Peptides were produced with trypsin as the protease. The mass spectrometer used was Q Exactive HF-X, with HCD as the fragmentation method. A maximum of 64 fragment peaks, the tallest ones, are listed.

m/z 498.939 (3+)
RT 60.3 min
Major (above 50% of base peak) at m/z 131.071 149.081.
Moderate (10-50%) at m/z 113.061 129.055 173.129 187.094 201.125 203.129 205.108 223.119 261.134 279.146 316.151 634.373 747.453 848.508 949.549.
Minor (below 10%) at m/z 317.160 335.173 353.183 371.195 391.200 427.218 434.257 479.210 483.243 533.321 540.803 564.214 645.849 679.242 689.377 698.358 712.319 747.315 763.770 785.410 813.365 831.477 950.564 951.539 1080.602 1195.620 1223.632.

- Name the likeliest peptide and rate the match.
  * VSLDMTTLTVMKR (very high)

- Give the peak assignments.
  * 634.373 = y5
* 949.549 = y8
* 848.508 = y7
* 747.453 = y6
* 533.321 = y4
* 434.257 = y3
* 1195.620 = y10
* 1080.602 = y9
* 689.377 = y12-18(2+)
* 540.803 = y9(2+)
* 831.477 = y7-17
* 645.849 = y11-18(2+)
* 698.358 = y12(2+)

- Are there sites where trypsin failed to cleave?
  1 in total, after K12.

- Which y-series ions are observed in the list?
  y3, y4, y5, y6, y7, y8, y9, y10 and y12.

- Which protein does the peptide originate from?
  26S protease regulatory subunit 10B, putative (PF3D7_1306400, Q8IEQ1), residues 96 to 108.

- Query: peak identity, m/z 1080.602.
  m/z 1080.602: y9, the last 9 residues (MTTLTVMKR), charge 1+.